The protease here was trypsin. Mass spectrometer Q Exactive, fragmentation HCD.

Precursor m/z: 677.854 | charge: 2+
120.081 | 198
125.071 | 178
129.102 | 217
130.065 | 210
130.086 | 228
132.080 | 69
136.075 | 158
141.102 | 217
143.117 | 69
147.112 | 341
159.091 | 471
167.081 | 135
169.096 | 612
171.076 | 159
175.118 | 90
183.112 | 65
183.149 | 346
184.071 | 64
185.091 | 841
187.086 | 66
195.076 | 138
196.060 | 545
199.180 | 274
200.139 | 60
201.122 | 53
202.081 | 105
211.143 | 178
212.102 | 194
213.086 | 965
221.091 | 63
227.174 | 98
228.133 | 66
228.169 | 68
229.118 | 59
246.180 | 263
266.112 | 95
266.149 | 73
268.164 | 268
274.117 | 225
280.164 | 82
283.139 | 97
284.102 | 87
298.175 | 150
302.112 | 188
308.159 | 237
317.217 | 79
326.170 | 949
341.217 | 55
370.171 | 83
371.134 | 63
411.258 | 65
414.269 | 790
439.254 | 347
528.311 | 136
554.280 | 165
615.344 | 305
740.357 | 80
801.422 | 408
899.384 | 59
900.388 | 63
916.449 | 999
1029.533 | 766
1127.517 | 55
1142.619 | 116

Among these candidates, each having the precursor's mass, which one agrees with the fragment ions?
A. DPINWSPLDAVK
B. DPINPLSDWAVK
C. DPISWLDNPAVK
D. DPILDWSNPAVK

Answer: D

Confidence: 99%
Fragment matches: 147.112 is y1, 246.180 is y2, 317.217 is y3, 414.269 is y4, 528.311 is y5, 615.344 is y6, 801.422 is y7, 916.449 is y8, 1029.533 is y9, 1142.619 is y10, 213.086 is b2, 326.170 is b3, 439.254 is b4, 554.280 is b5, 740.357 is b6, 129.102 is y1-H2O, 130.086 is y1-NH3, 228.169 is y2-H2O, 195.076 is b2-H2O, 308.159 is b3-H2O, 185.091 is a2, 298.175 is a3, 411.258 is a4, 141.102 is internal PA-CO, 169.096 is internal PA, 183.149 is internal PI-CO, 184.071 is internal SN-H2O, 199.180 is internal IL-CO, 201.122 is internal LD-CO, 202.081 is internal SN, 211.143 is internal PI, 212.102 is internal NP, 227.174 is internal IL, 229.118 is internal LD, 268.164 is internal PAV, 274.117 is internal WS, 283.139 is internal NPA, 302.112 is internal DW, 370.171 is internal SNPA, 159.091 is imm. W